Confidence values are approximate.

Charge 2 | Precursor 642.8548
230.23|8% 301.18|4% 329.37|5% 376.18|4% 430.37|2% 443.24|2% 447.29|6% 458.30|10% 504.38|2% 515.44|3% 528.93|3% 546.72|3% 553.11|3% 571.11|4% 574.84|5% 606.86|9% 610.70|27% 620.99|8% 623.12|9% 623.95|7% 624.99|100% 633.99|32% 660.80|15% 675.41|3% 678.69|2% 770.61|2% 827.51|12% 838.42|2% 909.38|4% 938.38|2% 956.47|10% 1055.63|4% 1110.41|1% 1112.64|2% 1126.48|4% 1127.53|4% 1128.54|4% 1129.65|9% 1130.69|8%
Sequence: (tmt)-VEGC(cam)YAK(tmt) (prob. 99%)
Monoisotopic mass: 1283.6950 Da
Precursor mass error: +0.1 ppm
Matched intensity: 37%
Fragment ions: 376.18: y1, 447.29: y2, 610.70: y3, 770.61: y4, 827.51: y5, 956.47: y6, 329.37: b1, 458.30: b2, 515.44: b3, 675.41: b4, 838.42: b5, 909.38: b6, 938.38: y6-H2O, 301.18: a1, 633.99: prec-H2O(2+)

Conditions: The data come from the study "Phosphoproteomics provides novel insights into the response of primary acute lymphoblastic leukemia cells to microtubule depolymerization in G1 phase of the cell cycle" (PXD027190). Source organism: Homo sapiens. Conditions of this sample: strain: ALL-5 primary acute lymphoblastic leukemia cells; material: cells (G1 phase, elutriated); health: acute lymphoblastic leukemia; medium: Iscove's Modified Dulbecco's Medium with supplements; extract: phosphopeptide enriched (TiO2 and Fe-NTA). Proteins were digested with trypsin. MS/MS acquired on Orbitrap Fusion Lumos. Fragment masses are of low resolution, good to about 0.5 m/z.